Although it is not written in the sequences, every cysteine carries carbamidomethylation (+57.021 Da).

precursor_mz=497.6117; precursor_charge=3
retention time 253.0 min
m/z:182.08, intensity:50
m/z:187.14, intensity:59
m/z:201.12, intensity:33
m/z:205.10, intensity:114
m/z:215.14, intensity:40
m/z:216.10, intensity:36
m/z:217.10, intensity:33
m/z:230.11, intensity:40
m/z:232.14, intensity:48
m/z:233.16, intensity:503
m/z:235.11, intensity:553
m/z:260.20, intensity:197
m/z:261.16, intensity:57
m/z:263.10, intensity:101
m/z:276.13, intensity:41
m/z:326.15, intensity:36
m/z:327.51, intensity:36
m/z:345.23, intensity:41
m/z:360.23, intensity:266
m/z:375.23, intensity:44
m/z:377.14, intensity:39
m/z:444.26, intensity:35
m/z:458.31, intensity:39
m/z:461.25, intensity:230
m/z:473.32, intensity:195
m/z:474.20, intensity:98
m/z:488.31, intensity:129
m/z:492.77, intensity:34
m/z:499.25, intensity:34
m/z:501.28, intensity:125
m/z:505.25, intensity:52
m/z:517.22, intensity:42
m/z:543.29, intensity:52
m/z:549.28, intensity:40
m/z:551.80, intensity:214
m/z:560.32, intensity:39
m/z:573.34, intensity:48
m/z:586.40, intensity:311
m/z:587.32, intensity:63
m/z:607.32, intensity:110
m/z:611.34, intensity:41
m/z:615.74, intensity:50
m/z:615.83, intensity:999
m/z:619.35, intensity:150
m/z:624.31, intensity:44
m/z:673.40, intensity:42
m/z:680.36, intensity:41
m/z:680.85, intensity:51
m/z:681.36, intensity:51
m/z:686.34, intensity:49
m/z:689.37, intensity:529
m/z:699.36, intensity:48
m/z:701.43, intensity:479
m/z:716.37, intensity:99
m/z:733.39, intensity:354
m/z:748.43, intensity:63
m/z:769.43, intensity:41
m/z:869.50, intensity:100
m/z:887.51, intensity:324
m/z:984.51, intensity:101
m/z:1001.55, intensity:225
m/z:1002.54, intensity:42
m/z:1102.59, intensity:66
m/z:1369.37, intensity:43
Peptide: IFGATNWDLIGRK
Match probability: 99%
PTMs: none | Formula: C69H107N19O18 | Precursor mass error: +6.1 ppm | Matched intensity: 61% | Backbone bonds with an ion: 10 of 12 | From protein: Protein RCC2 (RCC2, Q9P258) | Neutral mass: 1489.813 Da
Assignments: y11++ 615.83, y12++ 689.37, a2+ 233.16, y6+ 701.43, y7+ 887.51, y5+ 586.40, y3+ 360.23, y8+ 1001.55, y9++ 551.80, y4+ 473.32, y8++ 501.28, int. FG 205.10, y11-NH3++ 607.32, y7-H2O+ 869.50, y9+ 1102.59, y10++ 587.32, b2+ 261.16, y9-NH3++ 543.29, y12-NH3++ 680.85, y12-NH3++ 13C 681.36, y12-H2O++ 680.36, int. FGA 276.13, int. GAT 230.11, int. TN 216.10, y7++ 444.26, y8-NH3++ 492.77

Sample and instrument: In terms of species, the sample is from Homo sapiens. Sample details: material: cell lysate tryptic digest; method: 1D RP UHPLC-MS/MS, 600 min gradient. Tandem mass spectra were obtained by HCD.